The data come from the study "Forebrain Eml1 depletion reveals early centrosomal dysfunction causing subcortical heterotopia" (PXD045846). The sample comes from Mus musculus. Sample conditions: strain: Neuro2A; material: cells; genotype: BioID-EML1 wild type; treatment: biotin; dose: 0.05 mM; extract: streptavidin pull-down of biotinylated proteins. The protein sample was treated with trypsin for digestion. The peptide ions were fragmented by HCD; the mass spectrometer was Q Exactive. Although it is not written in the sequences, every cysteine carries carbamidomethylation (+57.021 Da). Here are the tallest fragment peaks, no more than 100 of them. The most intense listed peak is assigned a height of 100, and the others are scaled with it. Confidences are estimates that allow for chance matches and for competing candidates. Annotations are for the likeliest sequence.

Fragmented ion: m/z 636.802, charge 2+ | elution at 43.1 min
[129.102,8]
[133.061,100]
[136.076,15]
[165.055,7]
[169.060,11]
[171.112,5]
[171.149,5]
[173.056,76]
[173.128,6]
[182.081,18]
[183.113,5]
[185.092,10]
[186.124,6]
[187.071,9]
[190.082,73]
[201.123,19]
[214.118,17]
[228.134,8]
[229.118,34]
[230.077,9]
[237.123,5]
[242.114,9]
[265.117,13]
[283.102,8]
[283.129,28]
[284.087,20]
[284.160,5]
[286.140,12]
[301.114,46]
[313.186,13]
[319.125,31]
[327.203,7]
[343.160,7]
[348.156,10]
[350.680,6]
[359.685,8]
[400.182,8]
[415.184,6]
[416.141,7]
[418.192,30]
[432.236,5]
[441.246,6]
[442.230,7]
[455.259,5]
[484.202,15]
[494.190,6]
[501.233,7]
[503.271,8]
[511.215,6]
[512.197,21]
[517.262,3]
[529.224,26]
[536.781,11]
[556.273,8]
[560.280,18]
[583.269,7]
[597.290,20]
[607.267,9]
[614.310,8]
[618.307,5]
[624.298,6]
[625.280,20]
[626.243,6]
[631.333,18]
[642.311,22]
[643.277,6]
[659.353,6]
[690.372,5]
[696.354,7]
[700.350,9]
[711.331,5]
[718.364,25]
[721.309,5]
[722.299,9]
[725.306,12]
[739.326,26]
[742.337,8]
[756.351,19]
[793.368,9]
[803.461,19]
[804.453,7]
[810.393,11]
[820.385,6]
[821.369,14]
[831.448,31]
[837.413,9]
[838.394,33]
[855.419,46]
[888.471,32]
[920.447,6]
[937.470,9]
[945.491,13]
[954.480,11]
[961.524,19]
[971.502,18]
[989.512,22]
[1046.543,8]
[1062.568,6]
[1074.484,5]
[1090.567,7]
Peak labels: y1 at 133.061, GE-H2O internal at 169.060, b2 at 171.112, y2-NH3 at 173.056, NV-CO internal at 186.124, GE internal at 187.071, y2 at 190.082, VE-CO internal at 201.123, NV internal at 214.118, NI internal at 228.134, VE internal at 229.118, DN internal at 230.077, VEG internal at 286.140, y3-H2O at 301.114, NVV internal at 313.186, y3 at 319.125, INV internal at 327.203, DNI internal at 343.160, y4-H2O at 400.182, b4 at 415.184, GEDN internal at 416.141, y4 at 418.192, NINV internal at 441.246, NVVE internal at 442.230, a5 at 501.233, b5-H2O at 511.215, b5-NH3 at 512.197, y5 at 517.262, b5 at 529.224, a6 at 614.310, b6-H2O at 624.298, b6-NH3 at 625.280, b6 at 642.311, b7-NH3 at 739.326, b7 at 756.351, b8-H2O at 837.413, b8-NH3 at 838.394, b8 at 855.419, b9 at 954.480
Ranked matches:
1. LGEDNINVVEGN - very likely
Modified residues: none; Formula: C52H85N15O22; Calculated monoisotopic mass: 1271.5994 Da; Cleavages seen: 9 of 11; Source protein: Serine protease 1 (PRSS1, P00760); Position in protein: 73-84; Taxon: Bos taurus; Measured neutral mass: 1271.589 Da; Residues whose order the peaks leave open: L1-G2, E3-D4